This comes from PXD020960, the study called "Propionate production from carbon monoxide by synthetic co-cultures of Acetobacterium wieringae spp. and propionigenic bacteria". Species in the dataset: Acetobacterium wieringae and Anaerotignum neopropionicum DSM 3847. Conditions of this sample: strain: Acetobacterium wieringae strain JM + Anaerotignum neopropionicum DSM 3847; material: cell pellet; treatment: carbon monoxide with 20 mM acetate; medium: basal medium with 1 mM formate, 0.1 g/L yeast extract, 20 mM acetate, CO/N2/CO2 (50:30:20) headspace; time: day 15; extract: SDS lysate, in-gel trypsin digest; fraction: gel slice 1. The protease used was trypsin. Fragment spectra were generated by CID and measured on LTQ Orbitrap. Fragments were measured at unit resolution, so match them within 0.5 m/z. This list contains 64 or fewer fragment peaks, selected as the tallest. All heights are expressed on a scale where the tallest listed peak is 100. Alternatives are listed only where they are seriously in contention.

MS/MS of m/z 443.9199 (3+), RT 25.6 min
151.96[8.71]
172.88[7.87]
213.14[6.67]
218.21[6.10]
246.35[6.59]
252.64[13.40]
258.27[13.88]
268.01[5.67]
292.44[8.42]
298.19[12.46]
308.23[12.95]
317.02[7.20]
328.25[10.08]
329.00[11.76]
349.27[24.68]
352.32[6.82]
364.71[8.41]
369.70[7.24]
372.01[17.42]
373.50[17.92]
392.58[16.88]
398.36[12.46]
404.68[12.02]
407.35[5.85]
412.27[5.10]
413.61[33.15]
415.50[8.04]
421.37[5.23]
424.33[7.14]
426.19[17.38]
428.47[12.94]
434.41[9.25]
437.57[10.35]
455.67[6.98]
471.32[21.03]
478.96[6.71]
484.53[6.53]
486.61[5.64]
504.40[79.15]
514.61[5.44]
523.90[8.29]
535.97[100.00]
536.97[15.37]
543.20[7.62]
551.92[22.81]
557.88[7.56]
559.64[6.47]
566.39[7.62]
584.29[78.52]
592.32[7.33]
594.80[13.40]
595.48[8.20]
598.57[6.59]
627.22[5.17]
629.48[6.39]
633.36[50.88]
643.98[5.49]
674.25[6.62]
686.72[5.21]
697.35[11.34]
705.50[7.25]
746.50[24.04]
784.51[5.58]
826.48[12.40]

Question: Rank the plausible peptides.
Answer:
  KGDAVLLEPIM(ox)K (very high)

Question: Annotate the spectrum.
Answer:
407.35 y3
504.40 y4
252.64 y4++
633.36 y5
746.50 y6
471.32 b5
584.29 b6
697.35 b7
349.27 b7++
826.48 b8
413.61 b8++
566.39 b6-H2O

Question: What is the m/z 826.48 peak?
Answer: m/z: 826.48 | Ion: b8 | Description: the first 8 residues (KGDAVLLE), charge 1+

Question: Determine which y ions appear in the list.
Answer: y3, y4, y5 and y6.